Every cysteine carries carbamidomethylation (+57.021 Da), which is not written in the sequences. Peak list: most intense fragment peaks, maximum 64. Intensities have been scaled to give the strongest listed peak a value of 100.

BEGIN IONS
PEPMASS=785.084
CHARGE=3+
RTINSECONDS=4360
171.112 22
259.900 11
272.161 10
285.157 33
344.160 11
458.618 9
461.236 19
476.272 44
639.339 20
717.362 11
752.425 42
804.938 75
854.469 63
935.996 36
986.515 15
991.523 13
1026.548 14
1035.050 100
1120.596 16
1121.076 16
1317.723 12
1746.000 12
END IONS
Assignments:
  476.272 y4
  639.339 y5 +Y
  752.425 y6 +L
  804.938 y14++
  854.469 y15++ +V
  935.996 y16++ +Y
  986.515 y17++ +T
  1035.050 y18++ +P
  1120.596 y20++ +GN
  171.112 b2 +LG
  285.157 b3 +N
  1026.548 y18-NH3++
  272.161 int. VAT
Sequence: LGNPTYVATNKNNTILYSIEK
Conf.: 99%
Backbone bonds with an ion: 10 of 20
Neutral mass: 2352.230 Da
Stretches of unproven order: A8-I15, S18-K21

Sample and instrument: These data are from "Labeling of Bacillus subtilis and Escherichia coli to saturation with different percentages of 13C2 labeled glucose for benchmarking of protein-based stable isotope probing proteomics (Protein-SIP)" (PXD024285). Species listed for the study: Escherichia coli and Bacillus subtilis subsp. subtilis 6051-HGW. Sample details: strain: ATCC 6051; material: cells; medium: Bacillus minimal medium with glucose; treatment: glucose-2-13C labeling; dose: 0% 13C2 glucose (natural abundance). The digest was prepared with trypsin. These are HCD spectra acquired on Q Exactive Plus.